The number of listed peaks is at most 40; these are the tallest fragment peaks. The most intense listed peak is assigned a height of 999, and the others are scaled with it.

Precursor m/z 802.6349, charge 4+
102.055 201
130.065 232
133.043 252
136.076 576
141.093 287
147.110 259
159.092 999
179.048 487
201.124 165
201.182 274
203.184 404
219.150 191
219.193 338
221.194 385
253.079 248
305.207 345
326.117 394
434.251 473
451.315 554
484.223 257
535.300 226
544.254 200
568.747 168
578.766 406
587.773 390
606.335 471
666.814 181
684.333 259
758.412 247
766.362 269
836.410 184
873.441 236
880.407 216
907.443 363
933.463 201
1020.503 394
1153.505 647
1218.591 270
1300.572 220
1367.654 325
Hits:
1. [iTRAQ8plex]-ETAC[Carbamidomethyl]NSGEFVVDLNPSYFDK[iTRAQ8plex]FC[Carbamidomethyl] (99%)
Formula: C128[13C]14H211N33[15N]2O45S2; Calculated mass: 3206.5150 Da; Precursor mass error: -1.4 ppm; Backbone bonds with an ion: 13 of 21; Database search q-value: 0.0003; Protein match: Putative leucine-rich glioma-inactivated protein 1-like (C7M84_006289, A0A3R7MFS1); Observed mass: 3206.510 Da; Stretches of unproven order: S6-E8, V10-N14, P15-Y17
Fragment annotation: 179.048 = y1+, 326.117 = y2+, 758.412 = y3+, 873.441 = y4+, 1020.503 = y5+, 1367.654 = y8+, 684.333 = y8++, 434.251 = b1+, 535.300 = b2+, 606.335 = b3+, 766.362 = b4+, 880.407 = b5+, 1153.505 = b8+, 1300.572 = b9+, 102.055 = immonium E, 133.043 = immonium C(cam), 136.076 = immonium Y

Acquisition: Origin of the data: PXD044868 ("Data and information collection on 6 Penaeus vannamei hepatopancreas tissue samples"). The sample comes from Penaeus vannamei. Digestion was done with trypsin. The experiment used Q Exactive HF as its mass spectrometer.